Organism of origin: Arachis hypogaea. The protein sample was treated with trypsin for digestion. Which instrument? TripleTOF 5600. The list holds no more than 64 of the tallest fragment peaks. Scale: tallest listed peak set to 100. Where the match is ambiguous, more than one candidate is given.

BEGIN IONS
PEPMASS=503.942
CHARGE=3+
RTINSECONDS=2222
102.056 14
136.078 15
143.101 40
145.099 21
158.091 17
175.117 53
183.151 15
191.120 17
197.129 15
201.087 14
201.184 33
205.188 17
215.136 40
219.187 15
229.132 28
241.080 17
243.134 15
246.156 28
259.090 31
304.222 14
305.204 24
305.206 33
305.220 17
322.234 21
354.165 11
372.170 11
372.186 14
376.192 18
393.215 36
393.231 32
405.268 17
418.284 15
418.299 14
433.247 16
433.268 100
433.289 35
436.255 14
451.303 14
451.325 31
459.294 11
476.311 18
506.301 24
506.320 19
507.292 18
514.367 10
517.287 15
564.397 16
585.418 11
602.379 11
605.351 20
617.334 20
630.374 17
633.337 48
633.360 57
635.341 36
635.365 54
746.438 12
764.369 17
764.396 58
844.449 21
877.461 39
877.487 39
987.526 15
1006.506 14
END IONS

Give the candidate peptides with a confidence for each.
[iTRAQ8plex]-QAELEEIFAR [very high]

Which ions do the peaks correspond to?
* 102.056 = imm(E)
* 158.091 = y1-NH3
* 175.117 = y1
* 229.132 = y2-NH3
* 246.156 = y2
* 354.165 = int(ELE-H2O)
* 372.170 = int(ELE)
* 376.192 = y3-NH3
* 393.231 = y3
* 405.268 = a1
* 433.268 = b1
* 476.311 = a2
* 506.301 = y4
* 605.351 = a3
* 617.334 = y5-H2O
* 633.360 = b3
* 635.341 = y5
* 746.438 = b4
* 764.396 = y6
* 877.487 = y7
* 987.526 = b6-NH3
* 1006.506 = y8

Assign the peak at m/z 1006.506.
The ion observed at m/z 1006.506 is y8. It represents the last 8 residues (ELEEIFAR), charge 1+.